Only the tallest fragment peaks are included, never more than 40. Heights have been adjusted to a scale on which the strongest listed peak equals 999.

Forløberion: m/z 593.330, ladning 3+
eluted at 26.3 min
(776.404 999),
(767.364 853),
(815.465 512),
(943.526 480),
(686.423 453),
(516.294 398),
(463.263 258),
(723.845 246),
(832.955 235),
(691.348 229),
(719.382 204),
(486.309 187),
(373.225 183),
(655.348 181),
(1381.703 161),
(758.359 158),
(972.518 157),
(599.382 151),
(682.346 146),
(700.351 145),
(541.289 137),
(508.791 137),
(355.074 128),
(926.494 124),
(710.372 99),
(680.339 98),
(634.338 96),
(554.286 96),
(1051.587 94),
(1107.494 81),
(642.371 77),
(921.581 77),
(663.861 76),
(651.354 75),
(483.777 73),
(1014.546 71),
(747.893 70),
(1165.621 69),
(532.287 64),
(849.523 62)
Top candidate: IIGIDTNSDKFELGKK, 0.90
Modified residues: none
Monoisotopic mass: 1776.9622 Da
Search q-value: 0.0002
Neutral mass: 1776.968 Da
Peak identities: 776.404 -> y14 2+, 832.955 -> y15 2+, 691.348 -> y12 2+, 1381.703 -> y12, 682.346 -> y12-H2O 2+, 710.372 -> b7-NH3, 1051.587 -> y9, 747.893 -> y13 2+, 1165.621 -> y10, 849.523 -> y7
Apparently also in the isolation window: EIQESLLTPR (2+, m/z 593.33): 686.423 -> y6, 700.351 -> b6, 815.465 -> y7, 943.526 -> y8

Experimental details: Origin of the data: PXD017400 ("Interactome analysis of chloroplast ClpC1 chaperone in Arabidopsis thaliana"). The sample is from Arabidopsis thaliana. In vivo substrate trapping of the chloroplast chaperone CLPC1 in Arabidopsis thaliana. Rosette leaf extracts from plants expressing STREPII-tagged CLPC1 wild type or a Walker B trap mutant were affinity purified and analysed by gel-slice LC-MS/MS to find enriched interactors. Experimental condition: material: rosette leaf, StrepTactin affinity eluate. Digestion of the proteins employed trypsin. Acquired on Q Exactive.